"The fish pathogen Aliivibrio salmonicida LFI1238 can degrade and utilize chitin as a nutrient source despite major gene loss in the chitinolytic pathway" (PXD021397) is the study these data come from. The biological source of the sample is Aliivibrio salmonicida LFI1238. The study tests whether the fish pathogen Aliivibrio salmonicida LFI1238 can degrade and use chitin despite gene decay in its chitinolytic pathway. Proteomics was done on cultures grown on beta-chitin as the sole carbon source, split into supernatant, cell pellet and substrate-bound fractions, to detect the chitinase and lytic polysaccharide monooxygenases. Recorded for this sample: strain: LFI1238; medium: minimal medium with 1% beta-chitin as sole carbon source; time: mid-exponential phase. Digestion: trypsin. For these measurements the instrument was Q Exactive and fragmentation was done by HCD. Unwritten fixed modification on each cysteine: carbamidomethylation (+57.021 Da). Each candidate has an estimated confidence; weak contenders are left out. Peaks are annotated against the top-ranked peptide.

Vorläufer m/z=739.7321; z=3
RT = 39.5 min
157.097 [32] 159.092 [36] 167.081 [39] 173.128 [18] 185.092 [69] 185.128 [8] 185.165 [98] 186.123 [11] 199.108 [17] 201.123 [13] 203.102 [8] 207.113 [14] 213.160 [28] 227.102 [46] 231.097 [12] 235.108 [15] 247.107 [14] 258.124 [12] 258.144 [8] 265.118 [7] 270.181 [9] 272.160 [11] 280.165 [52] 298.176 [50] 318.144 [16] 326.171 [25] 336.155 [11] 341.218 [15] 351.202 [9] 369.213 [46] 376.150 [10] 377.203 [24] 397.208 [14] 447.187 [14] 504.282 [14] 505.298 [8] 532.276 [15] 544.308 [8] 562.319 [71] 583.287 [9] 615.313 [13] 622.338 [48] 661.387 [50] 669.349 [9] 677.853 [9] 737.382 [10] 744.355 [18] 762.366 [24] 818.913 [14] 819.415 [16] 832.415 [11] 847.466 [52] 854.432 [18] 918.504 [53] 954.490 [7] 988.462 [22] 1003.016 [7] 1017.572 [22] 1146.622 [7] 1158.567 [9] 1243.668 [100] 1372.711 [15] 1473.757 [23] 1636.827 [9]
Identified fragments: 157.097 is VG internal, 159.092 is W immonium, 167.081 is PS-H2O internal, 173.128 is SI-CO internal, 185.092 is PS internal, 185.128 is IA internal, 185.165 is a2, 186.123 is GK internal, 199.108 is EP-CO internal, 201.123 is SI internal, 203.102 is TE-CO internal, 207.113 is AY-CO internal, 213.160 is b2, 227.102 is EP internal, 231.097 is TE internal, 235.108 is AY internal, 247.107 is YT-H2O internal, 258.124 is AW internal, 258.144 is y2-H2O, 265.118 is YT internal, 272.160 is SIA internal, 280.165 is IPS-H2O internal, 298.176 is IPS internal, 318.144 is AYT-H2O internal, 326.171 is PEV internal, 336.155 is AYT internal, 369.213 is PSIA internal, 377.203 is y3, 397.208 is PEVA internal, 505.298 is y4, 532.276 is PSIAY internal, 544.308 is y5-H2O, 562.319 is y5, 583.287 is PEVAW internal, 622.338 is y11²⁺, 661.387 is y6, 677.853 is y12-H2O²⁺, 737.382 is y13²⁺, 818.913 is y14²⁺, 819.415 is y14²⁺ isotope, 847.466 is y7, 854.432 is y15²⁺, 918.504 is y8, 954.490 is y17²⁺, 1003.016 is y18²⁺, 1017.572 is y9, 1146.622 is y10, 1243.668 is y11, 1372.711 is y12, 1473.757 is y13, 1636.827 is y14
Sequences that fit:
* VIPSIAYTEPEVAWVGKTEK (confidence 99%)
Mods: none | Formula: C103H161N23O31 | Monoisotopic mass: 2216.1729 Da | Precursor mass error: +0.7 ppm | Share of listed intensity explained: 88% | Cleavages seen: 15 of 19 | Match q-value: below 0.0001 | From protein: Dihydrolipoyl dehydrogenase (lpdA, B6ELF5) | Species: Aliivibrio salmonicida